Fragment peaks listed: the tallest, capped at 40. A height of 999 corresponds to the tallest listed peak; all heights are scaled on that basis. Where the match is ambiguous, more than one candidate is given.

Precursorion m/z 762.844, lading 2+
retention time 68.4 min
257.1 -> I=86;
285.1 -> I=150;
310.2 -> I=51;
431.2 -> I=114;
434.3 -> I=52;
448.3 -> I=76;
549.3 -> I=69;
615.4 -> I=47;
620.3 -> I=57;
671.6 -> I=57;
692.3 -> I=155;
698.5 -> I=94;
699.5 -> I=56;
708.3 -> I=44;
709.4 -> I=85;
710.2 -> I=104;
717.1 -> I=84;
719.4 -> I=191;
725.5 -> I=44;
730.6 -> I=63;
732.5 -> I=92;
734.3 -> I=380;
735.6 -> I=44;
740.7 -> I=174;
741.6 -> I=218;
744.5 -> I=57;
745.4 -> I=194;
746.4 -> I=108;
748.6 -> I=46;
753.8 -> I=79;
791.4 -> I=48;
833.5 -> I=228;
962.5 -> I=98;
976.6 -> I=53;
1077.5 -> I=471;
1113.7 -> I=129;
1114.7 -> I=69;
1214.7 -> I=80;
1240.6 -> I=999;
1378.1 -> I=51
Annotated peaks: 434.3: y4, 549.3: y5 +D, 620.3: y6 +A, 734.3: y7 +N, 833.5: y8 +V, 962.5: y9 +E, 1077.5: y10 +D, 1240.6: y11 +Y, 285.1: b2 +(cam)-NL, 448.3: b3 +Y, 692.3: b5 +DE, 791.4: b6 +V, 976.6: b8 +NA, 431.2: b3-NH3, 257.1: a2
Ranking:
- (cam)-NLYDEVNADESAK, more likely than not
Observed mass: 1523.673 Da

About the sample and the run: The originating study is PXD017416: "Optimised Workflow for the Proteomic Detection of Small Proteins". The sample was taken from Bacillus subtilis subsp. subtilis str. 168. Proteolytic enzyme: trypsin. Precursors were fragmented using CID. Fragment masses are of low resolution, good to about 0.5 m/z.